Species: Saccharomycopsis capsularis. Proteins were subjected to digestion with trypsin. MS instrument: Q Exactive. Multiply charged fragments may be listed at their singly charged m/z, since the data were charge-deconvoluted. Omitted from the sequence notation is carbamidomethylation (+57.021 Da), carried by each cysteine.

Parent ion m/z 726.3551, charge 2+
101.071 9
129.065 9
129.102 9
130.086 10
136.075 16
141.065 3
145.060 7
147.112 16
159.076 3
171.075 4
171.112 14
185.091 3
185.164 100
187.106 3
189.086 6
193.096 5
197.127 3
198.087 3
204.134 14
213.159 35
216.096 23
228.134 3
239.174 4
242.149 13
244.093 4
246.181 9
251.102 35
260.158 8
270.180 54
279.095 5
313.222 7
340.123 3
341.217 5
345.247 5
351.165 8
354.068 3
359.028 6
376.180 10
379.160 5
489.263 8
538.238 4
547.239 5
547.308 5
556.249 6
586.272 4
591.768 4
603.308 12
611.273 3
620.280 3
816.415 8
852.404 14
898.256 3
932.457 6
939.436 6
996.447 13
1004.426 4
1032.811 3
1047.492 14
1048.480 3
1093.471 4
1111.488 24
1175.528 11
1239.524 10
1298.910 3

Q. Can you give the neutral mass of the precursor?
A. 1450.696 Da, from (m/z − 1.00728) × 2.

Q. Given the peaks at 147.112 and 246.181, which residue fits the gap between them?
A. The residue mass of valine (V) is 99.068, which matches the gap of 99.069.

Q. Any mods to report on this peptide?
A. Reportable modification: yes; deamidation on N5 and oxidation on M10.

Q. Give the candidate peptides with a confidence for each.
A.
#1 VLGAN(+0.98)GSGTM(+15.99)SDVVK, confident

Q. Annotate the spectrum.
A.
mz,ion
101.07,internal-GA-CO
129.07,internal-GA
129.10,y1-H2O
130.09,y1-NH3
141.07,internal-GT-H2O
145.06,internal-GS
147.11,y1
159.08,internal-GT
171.11,internal-LG
185.16,a2
213.16,b2
242.15,internal-LGA
244.09,internal-GAN(+0.98)
246.18,y2
270.18,b3
313.22,a4
341.22,b4
345.25,y3
547.24,y11-H2O 2+
547.31,y5
556.25,y11 2+
591.77,y12 2+
611.27,y13-H2O 2+
620.28,y13 2+
852.40,y8
939.44,y9
1047.49,y11-CH4SO
1093.47,y11-H2O
1111.49,y11